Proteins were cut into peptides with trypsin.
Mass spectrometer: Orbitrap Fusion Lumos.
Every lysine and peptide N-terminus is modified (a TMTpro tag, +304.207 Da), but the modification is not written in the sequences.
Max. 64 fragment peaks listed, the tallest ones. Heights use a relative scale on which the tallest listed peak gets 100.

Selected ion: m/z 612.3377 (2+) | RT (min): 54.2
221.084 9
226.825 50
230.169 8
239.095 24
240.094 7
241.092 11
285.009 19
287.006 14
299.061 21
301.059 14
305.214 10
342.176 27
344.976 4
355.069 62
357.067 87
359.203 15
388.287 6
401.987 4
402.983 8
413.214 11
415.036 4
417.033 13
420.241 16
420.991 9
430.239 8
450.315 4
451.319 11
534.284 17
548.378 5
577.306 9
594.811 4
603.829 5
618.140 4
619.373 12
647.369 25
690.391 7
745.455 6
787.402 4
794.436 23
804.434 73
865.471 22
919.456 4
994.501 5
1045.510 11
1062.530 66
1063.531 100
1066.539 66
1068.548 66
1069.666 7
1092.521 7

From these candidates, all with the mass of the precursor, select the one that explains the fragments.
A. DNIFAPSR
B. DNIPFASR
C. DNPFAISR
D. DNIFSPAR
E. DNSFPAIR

Selected: A, DNIFAPSR. Matched b and y ion counts: 10 for A, 6 for B, 4 for C, 8 for D and 4 for E.

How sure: secure, 99%
Explained peaks: 359.203 y(3)+, 430.239 y(4)+, 577.306 y(5)+, 690.391 y(6)+, 804.434 y(7)+, 420.241 b(1)+, 534.284 b(2)+, 647.369 b(3)+, 794.436 b(4)+, 865.471 b(5)+, 342.176 y(3)-NH3+, 413.214 y(4)-NH3+, 787.402 y(7)-NH3+, 619.373 a(3)+, 603.829 parent-NH3++, 305.214 tag ion